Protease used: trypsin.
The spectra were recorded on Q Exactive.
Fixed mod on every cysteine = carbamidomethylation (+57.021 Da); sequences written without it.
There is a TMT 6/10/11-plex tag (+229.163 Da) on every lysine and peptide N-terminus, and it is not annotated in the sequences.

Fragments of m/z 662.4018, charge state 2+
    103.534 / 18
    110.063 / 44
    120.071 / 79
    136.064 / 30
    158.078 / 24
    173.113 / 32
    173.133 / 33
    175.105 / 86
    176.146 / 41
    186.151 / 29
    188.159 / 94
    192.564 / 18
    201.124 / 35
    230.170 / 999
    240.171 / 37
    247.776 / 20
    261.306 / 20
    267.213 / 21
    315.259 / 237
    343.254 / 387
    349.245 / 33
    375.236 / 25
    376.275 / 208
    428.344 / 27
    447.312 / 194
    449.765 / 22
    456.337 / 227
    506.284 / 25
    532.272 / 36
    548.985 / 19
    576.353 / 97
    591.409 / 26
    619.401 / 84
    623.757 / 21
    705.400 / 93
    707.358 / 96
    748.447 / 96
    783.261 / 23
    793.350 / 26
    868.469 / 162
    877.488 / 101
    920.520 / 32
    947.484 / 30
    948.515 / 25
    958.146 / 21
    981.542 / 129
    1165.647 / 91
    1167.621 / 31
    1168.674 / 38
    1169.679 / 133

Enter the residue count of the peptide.
7 residues.

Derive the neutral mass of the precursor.
1322.789 Da, i.e. (m/z − 1.00728) × 2.

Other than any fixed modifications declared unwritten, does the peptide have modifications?
The answer is no.

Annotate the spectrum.
230.170 (whole tag) | 315.259 (a1) | 343.254 (b1) | 376.275 (y1) | 428.344 (a2) | 447.312 (y2) | 456.337 (b2) | 576.353 (y3) | 591.409 (a3) | 619.401 (b3) | 705.400 (y4) | 748.447 (b4) | 868.469 (y5) | 877.488 (b5) | 948.515 (b6) | 981.542 (y6)

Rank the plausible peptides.
LLYEEAK 99%

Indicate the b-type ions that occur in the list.
b1, b2, b3, b4, b5 and b6.

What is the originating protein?
Putative FERM domain-containing protein FRMD8P1 (FRMD8P1, Q9BZ68), residues 147 to 153; the same sequence is also encoded elsewhere (other genes: 2).

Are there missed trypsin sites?
No site was missed.